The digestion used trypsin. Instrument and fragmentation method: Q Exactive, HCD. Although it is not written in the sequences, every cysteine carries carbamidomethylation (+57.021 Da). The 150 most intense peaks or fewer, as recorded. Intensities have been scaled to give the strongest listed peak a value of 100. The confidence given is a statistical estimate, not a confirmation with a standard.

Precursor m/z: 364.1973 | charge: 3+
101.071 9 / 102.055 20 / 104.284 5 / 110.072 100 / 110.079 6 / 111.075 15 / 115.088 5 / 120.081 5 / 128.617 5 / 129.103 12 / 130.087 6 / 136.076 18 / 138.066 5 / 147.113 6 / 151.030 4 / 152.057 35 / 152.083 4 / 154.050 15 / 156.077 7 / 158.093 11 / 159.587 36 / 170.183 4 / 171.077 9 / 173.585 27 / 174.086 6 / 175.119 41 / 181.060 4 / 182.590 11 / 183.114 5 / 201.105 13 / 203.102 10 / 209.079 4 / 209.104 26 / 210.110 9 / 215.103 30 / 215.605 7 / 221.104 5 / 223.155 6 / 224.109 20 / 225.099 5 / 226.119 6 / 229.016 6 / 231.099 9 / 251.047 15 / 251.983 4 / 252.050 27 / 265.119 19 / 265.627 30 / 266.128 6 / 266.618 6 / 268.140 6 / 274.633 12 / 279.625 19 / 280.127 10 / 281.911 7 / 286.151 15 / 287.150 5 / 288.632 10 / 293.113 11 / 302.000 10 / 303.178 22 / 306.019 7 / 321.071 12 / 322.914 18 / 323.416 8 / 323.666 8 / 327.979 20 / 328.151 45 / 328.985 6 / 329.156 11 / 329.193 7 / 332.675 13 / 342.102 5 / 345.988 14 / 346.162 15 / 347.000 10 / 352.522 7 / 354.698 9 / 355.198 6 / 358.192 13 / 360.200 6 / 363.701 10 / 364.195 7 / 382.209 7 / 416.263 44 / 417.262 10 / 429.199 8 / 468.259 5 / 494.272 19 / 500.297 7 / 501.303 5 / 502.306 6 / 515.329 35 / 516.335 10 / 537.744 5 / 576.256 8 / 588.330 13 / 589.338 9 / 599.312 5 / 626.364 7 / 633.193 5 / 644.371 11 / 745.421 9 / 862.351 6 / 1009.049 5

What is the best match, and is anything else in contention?
HAHTEVLQR (high, 99%)

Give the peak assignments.
175.12 → y1
303.18 → y2
416.26 → y3
515.33 → y4
644.37 → y5
745.42 → y6
209.10 → b2
346.16 → b3
173.59 → b3++
224.11 → b4++
576.26 → b5
288.63 → b5++
158.09 → y1-NH3
286.15 → y2-NH3
626.36 → y5-H2O
468.26 → y8-H2O++
328.15 → b3-H2O
429.20 → b4-H2O
215.10 → b4-H2O++
279.63 → b5-H2O++
358.19 → prec-H2O+++
364.20 → prec+++
203.10 → TE-CO internal
231.10 → TE internal
101.07 → immonium Q
102.06 → immonium E
110.07 → immonium H
111.08 → immonium H isotope
174.09 → b3++ isotope
215.61 → b4-H2O++ isotope
280.13 → b5-H2O++ isotope
329.16 → b3-H2O isotope
516.34 → y4 isotope

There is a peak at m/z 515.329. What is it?
m/z 515.329 is labelled y4, which refers to the last 4 residues (VLQR), charge 1+.